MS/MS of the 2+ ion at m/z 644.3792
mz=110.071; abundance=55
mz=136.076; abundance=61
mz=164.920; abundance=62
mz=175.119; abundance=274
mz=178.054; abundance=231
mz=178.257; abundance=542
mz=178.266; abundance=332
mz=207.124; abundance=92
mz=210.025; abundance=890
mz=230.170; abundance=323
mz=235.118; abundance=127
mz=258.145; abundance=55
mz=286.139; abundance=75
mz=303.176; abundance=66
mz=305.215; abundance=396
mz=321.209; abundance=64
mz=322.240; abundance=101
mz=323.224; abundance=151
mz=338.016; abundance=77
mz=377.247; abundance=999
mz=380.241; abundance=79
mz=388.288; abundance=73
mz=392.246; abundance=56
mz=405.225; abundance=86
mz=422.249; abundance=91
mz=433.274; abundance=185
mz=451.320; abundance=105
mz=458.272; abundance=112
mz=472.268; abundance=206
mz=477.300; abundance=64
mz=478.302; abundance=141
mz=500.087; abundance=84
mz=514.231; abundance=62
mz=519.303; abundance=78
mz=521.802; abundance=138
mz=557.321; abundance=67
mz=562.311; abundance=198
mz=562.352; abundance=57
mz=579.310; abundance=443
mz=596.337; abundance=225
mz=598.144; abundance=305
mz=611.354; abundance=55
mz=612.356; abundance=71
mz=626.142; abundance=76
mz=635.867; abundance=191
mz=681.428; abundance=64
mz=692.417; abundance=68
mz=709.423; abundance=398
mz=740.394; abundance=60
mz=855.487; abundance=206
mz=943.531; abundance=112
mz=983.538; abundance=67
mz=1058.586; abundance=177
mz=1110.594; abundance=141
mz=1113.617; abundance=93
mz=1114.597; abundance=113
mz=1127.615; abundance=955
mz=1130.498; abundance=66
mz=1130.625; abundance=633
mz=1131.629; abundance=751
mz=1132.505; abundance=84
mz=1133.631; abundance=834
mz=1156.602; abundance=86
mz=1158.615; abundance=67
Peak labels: 110.07 imm. H; 136.08 imm. Y; 175.12 y1; 305.22 cleaved tag; 405.23 int(PHVA); 433.27 b1; 472.27 b5^2; 521.80 b6^2; 557.32 b7^2; 562.31 y5-NH3; 579.31 b2-NH3; 596.34 b2; 635.87 precursor-NH3^2; 681.43 a3; 692.42 y6; 709.42 b3; 855.49 y7; 943.53 b5
First choice: [+304.2071]-QYLPHVAR
Certainty: high
Modified residues: a TMTpro tag on the N-terminus
Formula: C53[13C]7H95N15[15N]2O14
Calculated monoisotopic mass: 1286.7420 Da
Mass error: +1.4 ppm
Intensity explained: 26%
Bonds covered: 6 of 7
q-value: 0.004
Protein: Surfeit locus protein 4 (Surf4, Q64310)
Residues: 23-30
Species: Mus musculus
Order not shown by the fragments: P4-H5

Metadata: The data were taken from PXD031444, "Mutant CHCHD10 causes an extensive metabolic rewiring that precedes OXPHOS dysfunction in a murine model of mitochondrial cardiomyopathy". Derived from Mus musculus. Sample conditions: material: heart. Enzyme used for proteolysis: trypsin. MS instrument: Orbitrap Fusion Lumos | fragmentation: HCD.